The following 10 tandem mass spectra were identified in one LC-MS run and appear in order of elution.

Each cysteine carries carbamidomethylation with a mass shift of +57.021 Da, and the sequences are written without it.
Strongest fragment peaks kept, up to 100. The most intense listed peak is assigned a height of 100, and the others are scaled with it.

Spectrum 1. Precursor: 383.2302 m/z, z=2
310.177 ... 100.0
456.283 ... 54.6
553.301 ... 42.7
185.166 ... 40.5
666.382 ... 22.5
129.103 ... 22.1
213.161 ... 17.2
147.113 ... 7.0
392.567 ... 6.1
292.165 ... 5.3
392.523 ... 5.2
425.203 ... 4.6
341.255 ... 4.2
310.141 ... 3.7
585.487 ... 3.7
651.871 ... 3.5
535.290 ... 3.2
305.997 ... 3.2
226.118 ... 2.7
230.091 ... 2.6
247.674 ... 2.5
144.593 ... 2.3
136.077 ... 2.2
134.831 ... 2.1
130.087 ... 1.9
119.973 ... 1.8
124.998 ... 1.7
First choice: VLKDYK (confidence 99%)
Chemical formula: C36H60N8O10 | Share of listed intensity explained: 89% | Bond coverage: 5 of 5 | From protein: Adenylyl cyclase-associated protein 2 (CAP2, P40123)
Marked peaks: 147.113 y1, 310.177 y2, 425.203 y3, 553.301 y4, 666.382 y5, 213.161 b2, 341.255 b3, 456.283 b4, 129.103 y1-H2O, 130.087 y1-NH3, 292.165 y2-H2O, 535.290 y4-H2O, 185.166 a2, 136.077 immonium Y

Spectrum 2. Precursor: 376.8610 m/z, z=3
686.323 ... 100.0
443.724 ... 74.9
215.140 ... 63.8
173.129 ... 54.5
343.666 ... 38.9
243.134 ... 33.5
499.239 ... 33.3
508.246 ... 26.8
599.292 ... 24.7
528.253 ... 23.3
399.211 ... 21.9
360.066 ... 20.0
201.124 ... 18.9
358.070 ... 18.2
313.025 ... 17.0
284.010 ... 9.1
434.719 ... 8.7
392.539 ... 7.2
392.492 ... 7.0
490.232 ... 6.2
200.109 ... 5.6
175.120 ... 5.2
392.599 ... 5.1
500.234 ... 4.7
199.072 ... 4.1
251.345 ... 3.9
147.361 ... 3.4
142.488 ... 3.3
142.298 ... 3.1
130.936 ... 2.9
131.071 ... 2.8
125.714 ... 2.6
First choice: LESLSAESHR (confidence 99%)
Chemical formula: C46H77N15O18 | Share of listed intensity explained: 82% | Bond coverage: 7 of 9 | From protein: Adenylyl cyclase-associated protein 2 (CAP2, P40123)
Marked peaks: 175.120 y1, 399.211 y3, 200.109 y3 2+, 528.253 y4, 599.292 y5, 686.323 y6, 343.666 y6 2+, 443.724 y8 2+, 508.246 y9 2+, 243.134 b2, 434.719 y8-H2O 2+, 499.239 y9-H2O 2+, 215.140 a2, 173.129 int(SL-CO), 201.124 int(SL)

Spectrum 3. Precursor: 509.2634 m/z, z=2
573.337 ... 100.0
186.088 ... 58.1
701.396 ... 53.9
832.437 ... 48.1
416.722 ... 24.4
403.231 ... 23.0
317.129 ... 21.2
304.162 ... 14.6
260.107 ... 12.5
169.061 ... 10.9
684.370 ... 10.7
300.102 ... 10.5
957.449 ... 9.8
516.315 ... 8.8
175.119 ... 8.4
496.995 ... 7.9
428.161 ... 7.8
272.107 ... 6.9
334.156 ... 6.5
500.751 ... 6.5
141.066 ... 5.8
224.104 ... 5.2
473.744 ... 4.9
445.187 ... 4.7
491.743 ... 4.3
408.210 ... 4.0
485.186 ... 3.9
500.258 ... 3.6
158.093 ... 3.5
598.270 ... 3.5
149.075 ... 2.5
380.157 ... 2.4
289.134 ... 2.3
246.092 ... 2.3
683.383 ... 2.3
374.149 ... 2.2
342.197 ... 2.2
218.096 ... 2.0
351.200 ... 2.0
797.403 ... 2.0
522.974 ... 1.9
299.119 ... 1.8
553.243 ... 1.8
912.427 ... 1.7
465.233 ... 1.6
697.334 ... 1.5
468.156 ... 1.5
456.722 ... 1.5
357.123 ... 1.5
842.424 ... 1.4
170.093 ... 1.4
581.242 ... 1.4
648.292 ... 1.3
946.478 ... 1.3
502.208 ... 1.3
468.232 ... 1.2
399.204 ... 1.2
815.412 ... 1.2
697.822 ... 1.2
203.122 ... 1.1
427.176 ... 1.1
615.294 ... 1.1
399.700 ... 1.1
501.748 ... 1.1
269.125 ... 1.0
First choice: ANMQGLVER (confidence 99%)
Chemical formula: C41H72N14O14S | Share of listed intensity explained: 86% | Bond coverage: 8 of 8 | From protein: Adenylyl cyclase-associated protein 2 (CAP2, P40123)
Marked peaks: 175.119 y1, 304.162 y2, 403.231 y3, 516.315 y4, 573.337 y5, 701.396 y6, 351.200 y6 2+, 832.437 y7, 416.722 y7 2+, 946.478 y8, 473.744 y8 2+, 186.088 b2, 317.129 b3, 445.187 b4, 502.208 b5, 615.294 b6, 683.383 y6-H2O, 684.370 y6-NH3, 342.197 y6-H2O 2+, 815.412 y7-NH3, 408.210 y7-NH3 2+, 465.233 y8-NH3 2+, 169.061 b2-NH3, 299.119 b3-H2O, 300.102 b3-NH3, 427.176 b4-H2O, 428.161 b4-NH3, 485.186 b5-NH3, 598.270 b6-NH3, 697.334 b7-NH3, 158.093 a2, 289.134 a3, 500.258 precursor-H2O 2+, 500.751 precursor-NH3 2+, 218.096 int(NM-CO), 246.092 int(NM), 260.107 int(MQ), 374.149 int(NMQ)

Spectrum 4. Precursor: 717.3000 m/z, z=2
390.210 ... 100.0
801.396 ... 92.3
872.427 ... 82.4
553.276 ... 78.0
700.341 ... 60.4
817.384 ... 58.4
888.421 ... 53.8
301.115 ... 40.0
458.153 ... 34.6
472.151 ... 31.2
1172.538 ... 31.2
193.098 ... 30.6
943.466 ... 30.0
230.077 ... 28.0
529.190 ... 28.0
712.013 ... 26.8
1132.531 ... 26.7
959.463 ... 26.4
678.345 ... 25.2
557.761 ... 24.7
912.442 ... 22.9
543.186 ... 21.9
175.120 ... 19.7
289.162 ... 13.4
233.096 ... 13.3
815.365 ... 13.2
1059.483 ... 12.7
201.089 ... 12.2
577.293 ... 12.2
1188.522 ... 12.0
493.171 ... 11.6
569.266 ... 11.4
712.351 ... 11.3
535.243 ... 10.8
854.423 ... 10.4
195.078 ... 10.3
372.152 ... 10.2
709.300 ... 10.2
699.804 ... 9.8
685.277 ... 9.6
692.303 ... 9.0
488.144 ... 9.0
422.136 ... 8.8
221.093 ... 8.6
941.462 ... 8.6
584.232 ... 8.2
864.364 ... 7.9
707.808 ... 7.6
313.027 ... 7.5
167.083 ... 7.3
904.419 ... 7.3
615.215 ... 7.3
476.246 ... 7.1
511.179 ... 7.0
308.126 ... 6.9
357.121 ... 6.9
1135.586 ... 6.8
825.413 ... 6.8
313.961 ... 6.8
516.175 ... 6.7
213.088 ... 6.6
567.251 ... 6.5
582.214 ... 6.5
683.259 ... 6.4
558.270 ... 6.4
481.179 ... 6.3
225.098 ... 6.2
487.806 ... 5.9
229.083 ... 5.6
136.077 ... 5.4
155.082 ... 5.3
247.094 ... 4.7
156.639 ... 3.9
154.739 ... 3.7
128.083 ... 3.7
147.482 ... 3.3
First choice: EMNDAATFYTNR at M+1 (confidence 90%)
Chemical formula: C60H89N17O22S | Share of listed intensity explained: 49% | Bond coverage: 9 of 11 | From protein: Adenylyl cyclase-associated protein 2 (CAP2, P40123)
Marked peaks: 175.120 y1, 289.162 y2, 390.210 y3, 553.276 y4, 700.341 y5, 801.396 y6, 872.427 y7, 943.466 y8, 1172.538 y10, 854.423 y7-H2O, 357.121 b3-H2O, 472.151 b4-H2O, 543.186 b5-H2O, 615.215 b6-NH3, 233.096 a2, 707.808 precursor-H2O 2+, 230.077 int(ND), 301.115 int(NDA), 372.152 int(NDAA), 136.077 immonium Y

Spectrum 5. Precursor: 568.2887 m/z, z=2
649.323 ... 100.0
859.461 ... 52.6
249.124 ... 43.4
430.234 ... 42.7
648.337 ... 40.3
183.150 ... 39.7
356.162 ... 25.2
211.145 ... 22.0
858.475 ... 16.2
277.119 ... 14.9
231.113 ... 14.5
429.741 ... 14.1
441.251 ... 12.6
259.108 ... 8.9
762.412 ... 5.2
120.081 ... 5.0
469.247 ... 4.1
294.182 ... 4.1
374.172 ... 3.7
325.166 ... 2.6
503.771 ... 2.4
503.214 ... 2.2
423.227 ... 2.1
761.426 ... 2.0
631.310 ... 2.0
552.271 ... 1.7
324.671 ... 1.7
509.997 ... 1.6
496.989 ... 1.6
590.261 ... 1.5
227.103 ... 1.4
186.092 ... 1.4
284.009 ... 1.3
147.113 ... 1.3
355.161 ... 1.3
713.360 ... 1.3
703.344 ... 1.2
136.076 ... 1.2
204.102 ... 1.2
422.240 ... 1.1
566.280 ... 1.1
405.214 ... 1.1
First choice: EFPIPEQ(deam)FK (confidence 99%)
Chemical formula: C55H78N10O16 | Share of listed intensity explained: 77% | Bond coverage: 8 of 8 | From protein: Adenylyl cyclase-associated protein 2 (CAP2, P40123)
Marked peaks: 147.113 y1, 294.182 y2, 423.227 y3, 552.271 y4, 649.323 y5, 325.166 y5 2+, 762.412 y6, 859.461 y7, 430.234 y7 2+, 503.771 y8 2+, 277.119 b2, 374.172 b3, 713.360 b6, 405.214 y3-H2O, 631.310 y5-H2O, 259.108 b2-H2O, 356.162 b3-H2O, 469.247 b4-H2O, 249.124 a2, 183.150 int(PI-CO), 211.145 int(PI), 227.103 int(PE), 503.214 int(PEQ(deam)F), 120.081 immonium F

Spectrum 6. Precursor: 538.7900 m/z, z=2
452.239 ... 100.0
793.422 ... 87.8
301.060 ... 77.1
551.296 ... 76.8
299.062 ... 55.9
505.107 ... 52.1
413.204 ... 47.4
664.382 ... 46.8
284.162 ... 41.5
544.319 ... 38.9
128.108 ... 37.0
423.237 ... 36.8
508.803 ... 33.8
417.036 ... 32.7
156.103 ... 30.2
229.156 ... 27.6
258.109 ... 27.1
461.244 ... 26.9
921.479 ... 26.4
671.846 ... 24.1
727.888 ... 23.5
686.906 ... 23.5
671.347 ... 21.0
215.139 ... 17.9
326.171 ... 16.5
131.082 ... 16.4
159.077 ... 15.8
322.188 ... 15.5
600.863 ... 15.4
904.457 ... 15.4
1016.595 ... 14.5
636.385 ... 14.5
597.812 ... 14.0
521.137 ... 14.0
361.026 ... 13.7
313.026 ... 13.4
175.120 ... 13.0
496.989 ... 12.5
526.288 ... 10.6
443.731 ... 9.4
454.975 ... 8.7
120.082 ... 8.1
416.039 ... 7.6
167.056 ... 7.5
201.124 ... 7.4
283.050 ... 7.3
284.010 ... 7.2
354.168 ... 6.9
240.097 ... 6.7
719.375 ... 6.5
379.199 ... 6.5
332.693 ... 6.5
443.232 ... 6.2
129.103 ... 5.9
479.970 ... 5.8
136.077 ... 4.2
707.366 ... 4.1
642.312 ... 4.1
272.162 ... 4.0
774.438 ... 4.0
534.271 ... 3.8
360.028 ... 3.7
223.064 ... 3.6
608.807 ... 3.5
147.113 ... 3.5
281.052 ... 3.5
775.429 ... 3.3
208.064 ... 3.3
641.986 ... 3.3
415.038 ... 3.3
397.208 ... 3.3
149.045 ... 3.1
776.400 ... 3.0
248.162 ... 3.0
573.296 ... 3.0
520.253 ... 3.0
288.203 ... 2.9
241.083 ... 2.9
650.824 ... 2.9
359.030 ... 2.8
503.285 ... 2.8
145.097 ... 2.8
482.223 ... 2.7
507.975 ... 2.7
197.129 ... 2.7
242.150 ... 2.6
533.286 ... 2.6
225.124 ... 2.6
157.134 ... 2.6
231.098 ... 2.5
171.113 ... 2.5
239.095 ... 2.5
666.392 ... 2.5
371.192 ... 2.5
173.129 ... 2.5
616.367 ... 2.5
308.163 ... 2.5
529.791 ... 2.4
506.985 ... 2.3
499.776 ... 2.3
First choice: (ac)-IQEIQTFR (confidence 99%)
Chemical formula: C48H77N13O15 | Share of listed intensity explained: 46% | Bond coverage: 7 of 7 | From protein: Adenylyl cyclase-associated protein 2 (CAP2, P40123)
Marked peaks: 175.120 y1, 322.188 y2, 423.237 y3, 551.296 y4, 664.382 y5, 332.693 y5 2+, 793.422 y6, 921.479 y7, 461.244 y7 2+, 156.103 b1, 284.162 b2, 413.204 b3, 526.288 b4, 533.286 y4-H2O, 534.271 y4-NH3, 776.400 y6-NH3, 904.457 y7-NH3, 452.239 y7-H2O 2+, 128.108 a1, 529.791 precursor-H2O 2+, 240.097 int(QE-H2O), 242.150 int(IQ), 258.109 int(QE), 371.192 int(QEI), 120.082 immonium F

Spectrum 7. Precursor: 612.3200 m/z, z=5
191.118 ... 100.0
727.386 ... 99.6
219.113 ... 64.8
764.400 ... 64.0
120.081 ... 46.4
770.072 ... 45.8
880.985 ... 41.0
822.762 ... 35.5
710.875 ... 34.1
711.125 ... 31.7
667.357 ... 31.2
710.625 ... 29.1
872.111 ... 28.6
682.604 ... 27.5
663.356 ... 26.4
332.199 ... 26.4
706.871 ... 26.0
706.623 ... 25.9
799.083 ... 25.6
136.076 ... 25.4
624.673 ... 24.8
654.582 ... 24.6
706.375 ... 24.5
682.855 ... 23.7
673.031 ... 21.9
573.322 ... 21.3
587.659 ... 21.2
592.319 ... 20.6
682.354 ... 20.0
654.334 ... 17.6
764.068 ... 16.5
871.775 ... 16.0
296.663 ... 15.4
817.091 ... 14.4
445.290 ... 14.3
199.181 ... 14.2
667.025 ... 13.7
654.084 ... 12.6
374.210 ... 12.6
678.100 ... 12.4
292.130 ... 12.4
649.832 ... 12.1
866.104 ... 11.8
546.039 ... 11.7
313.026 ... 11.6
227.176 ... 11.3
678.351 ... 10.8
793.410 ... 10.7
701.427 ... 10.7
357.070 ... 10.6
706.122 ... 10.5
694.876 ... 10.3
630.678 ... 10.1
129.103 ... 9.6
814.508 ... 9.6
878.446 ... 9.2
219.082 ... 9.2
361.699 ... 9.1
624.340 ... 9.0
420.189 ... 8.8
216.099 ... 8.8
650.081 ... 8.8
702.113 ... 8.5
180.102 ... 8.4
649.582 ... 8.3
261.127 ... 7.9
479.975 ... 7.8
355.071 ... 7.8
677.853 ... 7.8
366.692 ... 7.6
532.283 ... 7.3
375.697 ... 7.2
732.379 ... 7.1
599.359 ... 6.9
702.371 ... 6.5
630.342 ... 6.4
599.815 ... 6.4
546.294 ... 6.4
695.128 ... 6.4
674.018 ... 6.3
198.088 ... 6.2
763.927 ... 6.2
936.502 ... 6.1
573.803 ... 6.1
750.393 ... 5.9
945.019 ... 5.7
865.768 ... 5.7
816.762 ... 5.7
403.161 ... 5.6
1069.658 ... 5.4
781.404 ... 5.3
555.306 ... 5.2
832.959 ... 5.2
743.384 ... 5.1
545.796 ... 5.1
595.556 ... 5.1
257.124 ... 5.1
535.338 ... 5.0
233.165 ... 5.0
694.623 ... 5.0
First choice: AFLLM(ox)ASQYQQPHENDVAALLKPISEK (confidence 99%)
Chemical formula: C137H217N35O42S | Share of listed intensity explained: 52% | Bond coverage: 16 of 26 | From protein: Adenylyl cyclase-associated protein 2 (CAP2, P40123)
Marked peaks: 573.322 y5, 701.427 y6, 814.508 y7, 1069.658 y10, 535.338 y10 2+, 763.927 y14 2+, 555.306 y15 3+, 880.985 y16 2+, 587.659 y16 3+, 945.019 y17 2+, 630.342 y17 3+, 673.031 y18 3+, 727.386 y19 3+, 770.072 y20 3+, 799.083 y21 3+, 822.762 y22 3+, 871.775 y23 3+, 219.113 b2, 332.199 b3, 592.319 b5, 663.356 b6, 750.393 b7, 878.446 b8, 129.103 y1-H2O, 936.502 y17-NH3 2+, 599.359 b6-CH4SO, 732.379 b7-H2O, 191.118 a2, 198.088 int(SQ-H2O), 199.181 int(LL-CO), 216.099 int(SQ), 219.082 int(M(ox)A), 227.176 int(LL), 257.124 int(QQ), 261.127 int(LM(ox)), 292.130 int(QY), 374.210 int(LLM(ox)), 420.189 int(QYQ), 120.081 immonium F, 136.076 immonium Y, 630.678 y17 3+ isotope, 872.111 y23 3+ isotope

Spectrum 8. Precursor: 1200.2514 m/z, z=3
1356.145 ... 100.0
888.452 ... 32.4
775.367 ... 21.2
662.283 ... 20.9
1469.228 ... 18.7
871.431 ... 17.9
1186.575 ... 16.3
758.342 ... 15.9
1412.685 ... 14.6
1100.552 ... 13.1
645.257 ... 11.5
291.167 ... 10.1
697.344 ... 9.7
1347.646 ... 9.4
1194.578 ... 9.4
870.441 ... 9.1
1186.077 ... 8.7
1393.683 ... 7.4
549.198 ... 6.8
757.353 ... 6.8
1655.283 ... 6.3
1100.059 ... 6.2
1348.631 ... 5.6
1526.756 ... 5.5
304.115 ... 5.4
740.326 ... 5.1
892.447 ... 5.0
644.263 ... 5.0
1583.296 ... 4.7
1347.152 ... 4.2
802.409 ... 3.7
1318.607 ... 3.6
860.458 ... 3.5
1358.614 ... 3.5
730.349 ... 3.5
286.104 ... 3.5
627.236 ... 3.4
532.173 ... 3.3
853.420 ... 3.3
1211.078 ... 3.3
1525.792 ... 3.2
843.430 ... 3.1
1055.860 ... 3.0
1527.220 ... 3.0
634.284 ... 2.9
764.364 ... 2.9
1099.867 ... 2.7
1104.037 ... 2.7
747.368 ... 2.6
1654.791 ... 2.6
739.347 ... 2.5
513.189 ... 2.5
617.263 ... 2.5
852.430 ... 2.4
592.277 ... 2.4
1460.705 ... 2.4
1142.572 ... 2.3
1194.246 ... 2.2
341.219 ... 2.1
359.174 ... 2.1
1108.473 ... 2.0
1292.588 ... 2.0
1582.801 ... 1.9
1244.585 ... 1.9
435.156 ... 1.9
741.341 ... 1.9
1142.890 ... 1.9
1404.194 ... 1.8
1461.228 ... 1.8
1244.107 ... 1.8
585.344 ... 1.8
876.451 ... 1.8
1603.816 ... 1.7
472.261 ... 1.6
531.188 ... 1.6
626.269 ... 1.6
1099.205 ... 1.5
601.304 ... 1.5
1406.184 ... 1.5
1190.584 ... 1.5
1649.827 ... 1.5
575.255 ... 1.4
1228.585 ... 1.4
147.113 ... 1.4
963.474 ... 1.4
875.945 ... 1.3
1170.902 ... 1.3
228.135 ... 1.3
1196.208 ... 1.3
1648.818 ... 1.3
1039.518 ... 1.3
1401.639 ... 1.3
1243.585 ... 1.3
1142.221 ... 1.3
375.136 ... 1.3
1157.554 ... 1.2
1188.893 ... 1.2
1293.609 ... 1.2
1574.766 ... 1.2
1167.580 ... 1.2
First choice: SSEMNILIPQDGDYREFPIPEQFKTAWDGSK (confidence 99%)
Chemical formula: C161H240N40O52S | Share of listed intensity explained: 81% | Bond coverage: 21 of 30 | From protein: Adenylyl cyclase-associated protein 2 (CAP2, P40123)
Marked peaks: 147.113 y1, 291.167 y3, 592.277 y5, 764.364 y7, 892.447 y8, 1039.518 y9, 1167.580 y10, 1393.683 y12, 697.344 y12 2+, 1603.816 y14, 802.409 y14 2+, 875.945 y15 2+, 1100.059 y18 2+, 1157.554 y19 2+, 1186.077 y20 2+, 1243.585 y21 2+, 1356.145 y23 2+, 1412.685 y24 2+, 1469.228 y25 2+, 1582.801 y27 2+, 1099.205 y28 3+, 1142.221 y29 3+, 304.115 b3, 435.156 b4, 549.198 b5, 662.283 b6, 775.367 b7, 888.452 b8, 1228.585 b11, 1654.791 b28 2+, 575.255 y5-NH3, 1347.152 y23-H2O 2+, 1347.646 y23-NH3 2+, 1460.705 y25-NH3 2+, 286.104 b3-H2O, 531.188 b5-H2O, 532.173 b5-NH3, 645.257 b6-NH3, 757.353 b7-H2O, 758.342 b7-NH3, 870.441 b8-H2O, 871.431 b8-NH3, 634.284 a6, 747.368 a7, 860.458 a8, 1194.246 precursor-H2O 3+, 1194.578 precursor-NH3 3+, 228.135 int(NI), 341.219 int(NIL), 359.174 int(MNI), 375.136 int(EMN), 472.261 int(MNIL), 876.451 y15 2+ isotope, 1100.552 y18 2+ isotope, 1186.575 y20 2+ isotope, 1583.296 y27 2+ isotope, 1655.283 b28 2+ isotope

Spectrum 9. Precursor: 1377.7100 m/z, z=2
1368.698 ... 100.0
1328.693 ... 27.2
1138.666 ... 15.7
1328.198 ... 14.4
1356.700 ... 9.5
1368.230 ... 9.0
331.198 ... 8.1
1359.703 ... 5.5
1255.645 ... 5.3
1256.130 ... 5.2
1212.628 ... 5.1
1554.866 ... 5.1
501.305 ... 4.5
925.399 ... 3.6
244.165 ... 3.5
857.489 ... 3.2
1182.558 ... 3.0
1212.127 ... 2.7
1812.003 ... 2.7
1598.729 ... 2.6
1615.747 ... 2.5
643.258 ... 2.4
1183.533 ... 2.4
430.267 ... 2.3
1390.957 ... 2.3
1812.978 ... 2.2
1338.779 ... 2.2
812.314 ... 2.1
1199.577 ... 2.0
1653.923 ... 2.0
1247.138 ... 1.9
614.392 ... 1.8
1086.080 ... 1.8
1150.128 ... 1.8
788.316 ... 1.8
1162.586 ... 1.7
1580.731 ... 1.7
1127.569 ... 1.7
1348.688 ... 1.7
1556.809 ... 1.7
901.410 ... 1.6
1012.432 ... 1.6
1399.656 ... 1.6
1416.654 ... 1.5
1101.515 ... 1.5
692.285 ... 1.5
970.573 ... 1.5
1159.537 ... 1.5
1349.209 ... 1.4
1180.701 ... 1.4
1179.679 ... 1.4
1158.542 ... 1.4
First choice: (ac)-GSNMFNHLSAVSESIPALGWIAVSPK (confidence 99%)
Chemical formula: C124H192N32O37S | Share of listed intensity explained: 76% | Bond coverage: 13 of 25 | From protein: Adenylyl cyclase-associated protein 2 (CAP2, P40123)
Marked peaks: 244.165 y2, 331.198 y3, 430.267 y4, 501.305 y5, 614.392 y6, 857.489 y8, 970.573 y9, 1138.666 y11, 1338.779 y13, 1554.866 y15, 1653.923 y16, 1812.003 y18, 1328.198 y25 2+, 1127.569 b21 2+, 1212.628 b23 2+, 1256.130 b24 2+, 812.314 b7-H2O, 925.399 b8-H2O, 1012.432 b9-H2O, 1182.558 b11-H2O, 1183.533 b11-NH3, 1598.729 b15-H2O, 1247.138 b24-H2O 2+, 1368.698 precursor-H2O 2+, 1328.693 y25 2+ isotope

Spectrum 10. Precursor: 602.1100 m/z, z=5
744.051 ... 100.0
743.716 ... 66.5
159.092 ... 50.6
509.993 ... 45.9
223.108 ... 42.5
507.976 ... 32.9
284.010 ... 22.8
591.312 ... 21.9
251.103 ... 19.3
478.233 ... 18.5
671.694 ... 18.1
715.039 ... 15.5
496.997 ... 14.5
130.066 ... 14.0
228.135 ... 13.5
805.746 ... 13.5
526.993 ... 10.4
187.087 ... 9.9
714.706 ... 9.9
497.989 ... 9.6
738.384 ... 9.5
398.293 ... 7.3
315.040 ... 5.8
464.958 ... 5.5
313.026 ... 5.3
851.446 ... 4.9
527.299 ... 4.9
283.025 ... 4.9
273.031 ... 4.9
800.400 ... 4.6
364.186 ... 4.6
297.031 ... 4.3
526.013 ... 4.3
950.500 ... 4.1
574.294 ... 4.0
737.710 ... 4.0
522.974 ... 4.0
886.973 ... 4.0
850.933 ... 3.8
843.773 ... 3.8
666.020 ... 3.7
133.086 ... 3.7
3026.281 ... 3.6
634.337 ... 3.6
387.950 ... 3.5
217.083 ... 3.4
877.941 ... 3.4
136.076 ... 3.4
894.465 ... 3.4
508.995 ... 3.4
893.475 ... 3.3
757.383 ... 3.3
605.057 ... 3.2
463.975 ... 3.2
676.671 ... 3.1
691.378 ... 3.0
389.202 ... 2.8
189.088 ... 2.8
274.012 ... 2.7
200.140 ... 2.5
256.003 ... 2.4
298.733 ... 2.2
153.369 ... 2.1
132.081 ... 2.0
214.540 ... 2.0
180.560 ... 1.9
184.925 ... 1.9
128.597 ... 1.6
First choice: SYLNIWSELQAYIKEHHTTGLTWSK at M+1 (confidence 90%)
Chemical formula: C139H205N35O40 | Share of listed intensity explained: 56% | Bond coverage: 11 of 24 | From protein: Adenylyl cyclase-associated protein 2 (CAP2, P40123)
Marked peaks: 691.378 y6, 893.475 y8, 850.933 y14 2+, 950.500 y16 2+, 671.694 y17 3+, 714.706 y18 3+, 743.716 y19 3+, 805.746 y20 3+, 251.103 b2, 364.186 b3, 478.233 b4, 591.312 b5, 877.941 y15-NH3 2+, 574.294 b5-NH3, 223.108 a2, 527.299 int(LNIW), 136.076 immonium Y, 159.092 immonium W, 715.039 y18 3+ isotope, 744.051 y19 3+ isotope

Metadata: The biological source of the sample is Homo sapiens. The digestion used trypsin. The technique used to fragment the peptides was HCD.